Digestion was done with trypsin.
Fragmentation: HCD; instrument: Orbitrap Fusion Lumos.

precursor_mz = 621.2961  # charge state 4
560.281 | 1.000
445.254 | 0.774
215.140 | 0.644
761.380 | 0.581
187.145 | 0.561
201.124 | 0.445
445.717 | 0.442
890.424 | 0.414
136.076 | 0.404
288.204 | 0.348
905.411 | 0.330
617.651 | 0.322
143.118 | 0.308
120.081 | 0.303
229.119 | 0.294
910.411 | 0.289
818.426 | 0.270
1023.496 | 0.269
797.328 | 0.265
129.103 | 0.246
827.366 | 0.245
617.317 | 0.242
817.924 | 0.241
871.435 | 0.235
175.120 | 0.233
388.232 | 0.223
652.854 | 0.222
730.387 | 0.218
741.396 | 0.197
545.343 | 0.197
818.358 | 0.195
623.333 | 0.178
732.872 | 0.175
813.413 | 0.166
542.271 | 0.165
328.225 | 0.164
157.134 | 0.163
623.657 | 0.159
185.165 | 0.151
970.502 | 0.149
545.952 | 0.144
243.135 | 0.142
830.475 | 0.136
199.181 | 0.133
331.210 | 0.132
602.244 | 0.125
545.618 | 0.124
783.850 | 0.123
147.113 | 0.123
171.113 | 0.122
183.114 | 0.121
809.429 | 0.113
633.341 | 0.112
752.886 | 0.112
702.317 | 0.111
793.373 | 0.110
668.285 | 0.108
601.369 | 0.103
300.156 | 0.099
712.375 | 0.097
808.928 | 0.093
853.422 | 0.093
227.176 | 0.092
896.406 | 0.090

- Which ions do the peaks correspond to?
  imm Y (136.076), y1 (175.120), y3 (331.210), y4 (388.232), y5 (445.254), y6-H2O (542.271), y6 (560.281), b5 (602.244), b11(2+) (702.317), y8-H2O (712.375), y8 (730.387), b12(2+) (783.850), b13-H2O(2+) (818.358), b13(2+) (827.366), b15-H2O(2+) (896.406), b15(2+) (905.411)

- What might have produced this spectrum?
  {"DKDENPYYQHLYSVGLDGGGVR": "confident, 99%"}

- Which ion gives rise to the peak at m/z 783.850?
  mz=783.850; ion=b12(2+); description=the first 12 residues (DKDENPYYQHLY), charge 2+

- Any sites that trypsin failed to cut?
  The enzyme failed to cut after K2, giving a count of 1.